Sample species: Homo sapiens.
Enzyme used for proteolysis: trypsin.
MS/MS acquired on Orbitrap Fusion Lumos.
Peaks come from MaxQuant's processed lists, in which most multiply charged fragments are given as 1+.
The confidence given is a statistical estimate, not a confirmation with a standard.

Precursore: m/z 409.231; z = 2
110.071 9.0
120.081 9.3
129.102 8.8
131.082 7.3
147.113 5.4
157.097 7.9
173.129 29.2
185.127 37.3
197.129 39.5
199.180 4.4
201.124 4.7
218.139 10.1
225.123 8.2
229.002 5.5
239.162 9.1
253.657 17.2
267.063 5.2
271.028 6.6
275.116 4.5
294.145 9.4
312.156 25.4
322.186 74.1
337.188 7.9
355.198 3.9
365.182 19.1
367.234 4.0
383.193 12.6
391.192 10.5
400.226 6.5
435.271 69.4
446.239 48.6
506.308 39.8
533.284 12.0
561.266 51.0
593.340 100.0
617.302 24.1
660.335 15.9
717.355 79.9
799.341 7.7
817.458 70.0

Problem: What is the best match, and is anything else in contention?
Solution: GVPLEHR[Label:13C(6)15N(4)]
Estimated probability: 0.98
Lower-ranked matches: n/a

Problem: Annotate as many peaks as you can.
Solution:
185.127  y1
322.186  y2
157.097  b2
367.234  b4
129.102  a2
400.226  precursor-H2O++
817.458  precursor
110.071  immonium H

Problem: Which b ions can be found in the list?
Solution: b2 and b4.

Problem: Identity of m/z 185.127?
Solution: The ion y1 gives the peak at m/z 185.127; it corresponds to the last residue (R), charge 1+.